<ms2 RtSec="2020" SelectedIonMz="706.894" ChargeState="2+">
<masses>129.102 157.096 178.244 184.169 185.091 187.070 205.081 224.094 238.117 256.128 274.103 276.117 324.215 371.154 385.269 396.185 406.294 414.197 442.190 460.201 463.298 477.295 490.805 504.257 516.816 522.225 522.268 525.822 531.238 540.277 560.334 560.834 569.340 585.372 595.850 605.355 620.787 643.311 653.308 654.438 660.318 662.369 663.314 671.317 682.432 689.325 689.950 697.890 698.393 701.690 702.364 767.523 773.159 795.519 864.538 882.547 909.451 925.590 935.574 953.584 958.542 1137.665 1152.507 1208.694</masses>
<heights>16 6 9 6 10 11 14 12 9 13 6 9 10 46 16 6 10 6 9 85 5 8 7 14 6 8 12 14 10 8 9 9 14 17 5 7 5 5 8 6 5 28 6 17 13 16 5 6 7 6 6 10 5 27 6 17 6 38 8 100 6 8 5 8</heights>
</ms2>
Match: GGAKRVIISAPSADA (prob. 0.99)
Mods: none
Chemical formula: C60H105N19O20
Calculated mass: 1411.7783 Da
Explained intensity: 66%
Cleavages seen: 8 of 14
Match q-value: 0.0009
Protein: Glyceraldehyde-3-phosphate dehydrogenase (GAPDH, P04406)
Explained peaks:
157.096  int PS-CO
185.091  int PS
187.070  y2-H2O
205.081  y2
238.117  int SAP-H2O
256.128  int SAP
274.103  int SAD
276.117  y3
371.154  int PSAD
442.190  y5-H2O
460.201  y5
477.295  b10(2+)
516.816  b11-H2O(2+)
525.822  b11(2+)
531.238  y6
560.334  b12-H2O(2+)
560.834  b12-H2O(2+)+i
595.850  b13-H2O(2+)
654.438  a7
662.369  b14(2+)
682.432  b7
697.890  parent-H2O(2+)
698.393  parent-H2O(2+)+i
767.523  a8
795.519  b8
864.538  b9-H2O
882.547  b9
925.590  a10
935.574  b10-H2O
953.584  b10
1137.665  b12
1208.694  b13

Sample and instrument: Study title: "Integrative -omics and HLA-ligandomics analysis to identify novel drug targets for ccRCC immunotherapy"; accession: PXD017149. This sample is of Homo sapiens origin. Conditions of this sample: material: tumor tissue; clinical group: clear cell renal cell carcinoma; extract: HLA class II peptides (Tü39 and L243 immunoprecipitation). Protease digestion: not performed. These are HCD spectra acquired on LTQ Orbitrap.